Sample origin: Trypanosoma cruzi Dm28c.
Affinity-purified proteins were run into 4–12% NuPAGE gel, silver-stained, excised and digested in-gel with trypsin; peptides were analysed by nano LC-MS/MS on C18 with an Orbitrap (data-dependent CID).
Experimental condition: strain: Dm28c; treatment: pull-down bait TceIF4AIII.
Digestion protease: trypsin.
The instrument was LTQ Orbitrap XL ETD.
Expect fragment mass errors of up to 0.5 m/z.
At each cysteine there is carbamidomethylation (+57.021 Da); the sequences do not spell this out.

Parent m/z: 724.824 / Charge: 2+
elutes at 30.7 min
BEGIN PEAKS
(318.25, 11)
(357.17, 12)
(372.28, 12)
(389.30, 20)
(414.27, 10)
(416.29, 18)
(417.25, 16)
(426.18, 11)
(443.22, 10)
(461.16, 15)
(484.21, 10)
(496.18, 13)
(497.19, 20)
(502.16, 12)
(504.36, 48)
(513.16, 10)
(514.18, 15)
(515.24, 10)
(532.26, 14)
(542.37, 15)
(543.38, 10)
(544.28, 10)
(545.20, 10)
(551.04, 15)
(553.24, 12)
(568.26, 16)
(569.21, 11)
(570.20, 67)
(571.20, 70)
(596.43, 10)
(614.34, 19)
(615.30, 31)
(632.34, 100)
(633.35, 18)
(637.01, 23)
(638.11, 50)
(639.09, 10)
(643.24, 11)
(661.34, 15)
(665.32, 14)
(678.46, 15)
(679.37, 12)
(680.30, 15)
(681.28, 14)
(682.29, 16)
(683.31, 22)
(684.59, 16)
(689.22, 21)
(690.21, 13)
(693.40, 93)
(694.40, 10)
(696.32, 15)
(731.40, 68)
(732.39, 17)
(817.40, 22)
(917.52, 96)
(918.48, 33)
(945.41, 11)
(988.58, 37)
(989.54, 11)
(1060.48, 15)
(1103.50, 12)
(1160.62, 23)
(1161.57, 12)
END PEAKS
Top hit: SSNGDAWVQDANGK
Est. probability: 0.99
Other contenders: none
Mods: none; Intensity explained: 50%; Cleavages seen: 10 of 13; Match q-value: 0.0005; Order taken from the database: N12-K14
Identified fragments:
318.25,y3
389.30,y4
504.36,y5
632.34,y6
731.40,y7
917.52,y8
988.58,y9
1103.50,y10
1160.62,y11
638.11,y12 2+
461.16,b5
532.26,b6
817.40,b8
945.41,b9
1060.48,b10
372.28,y4-NH3
614.34,y6-H2O
615.30,y6-NH3
443.22,b5-H2O
514.18,b6-H2O
633.35,y6 13C
732.39,y7 13C
918.48,y8 13C
989.54,y9 13C
1161.57,y11 13C